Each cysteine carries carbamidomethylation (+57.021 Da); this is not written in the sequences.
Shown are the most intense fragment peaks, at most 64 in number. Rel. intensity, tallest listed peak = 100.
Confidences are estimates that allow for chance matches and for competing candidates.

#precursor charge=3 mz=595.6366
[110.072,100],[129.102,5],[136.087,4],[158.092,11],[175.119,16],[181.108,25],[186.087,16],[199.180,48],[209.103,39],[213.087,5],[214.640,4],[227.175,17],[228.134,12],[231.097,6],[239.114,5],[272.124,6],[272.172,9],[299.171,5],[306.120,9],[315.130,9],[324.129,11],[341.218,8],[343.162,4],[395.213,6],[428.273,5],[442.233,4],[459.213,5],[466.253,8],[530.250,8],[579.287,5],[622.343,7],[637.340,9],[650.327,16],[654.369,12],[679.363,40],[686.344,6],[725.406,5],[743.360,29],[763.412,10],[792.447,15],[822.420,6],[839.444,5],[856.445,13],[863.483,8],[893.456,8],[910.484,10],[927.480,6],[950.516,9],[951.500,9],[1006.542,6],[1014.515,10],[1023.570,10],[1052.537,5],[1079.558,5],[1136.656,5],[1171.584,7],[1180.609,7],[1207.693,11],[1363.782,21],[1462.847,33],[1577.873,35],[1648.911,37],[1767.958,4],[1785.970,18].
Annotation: 110.072 = imm(H); 158.092 = y1-17; 175.119 = y1; 199.180 = a2; 227.175 = b2; 228.134 = int. IGG; 299.171 = int. LNA; 315.130 = int. NAE; 341.218 = b3; 395.213 = y3-64; 459.213 = y3; 466.253 = y4-64; 530.250 = y4; 622.343 = y6-64; 679.363 = y7-64; 686.344 = y6; 743.360 = y7; 792.447 = y8-64; 856.445 = y8; 863.483 = y9-64; 927.480 = y9; 950.516 = y10-64; 1014.515 = y10; 1079.558 = y11-64; 1180.609 = y12-64
Leading candidate: ILNAETESAIGGVAHM[+15.9949]R - 99%
Mods: oxidation on M16 | Molecular formula: C74H125N23O26S | Error: -0.4 ppm | Matched intensity: 48% | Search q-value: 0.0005 | Order taken from the database: A4-E7, G12-V13, H15-M16

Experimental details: The study's record names Spodoptera frugiperda and Trichoplusia ni. Experimental condition: strain: Sf21; material: cells; extract: tryptic peptides, high pH reversed-phase prefractionated; method: MaxQuant Andromeda peak list, HCD FTMS. The peptides result from digestion with trypsin. The software merged each recognised isotope cluster into one peak at charge 1.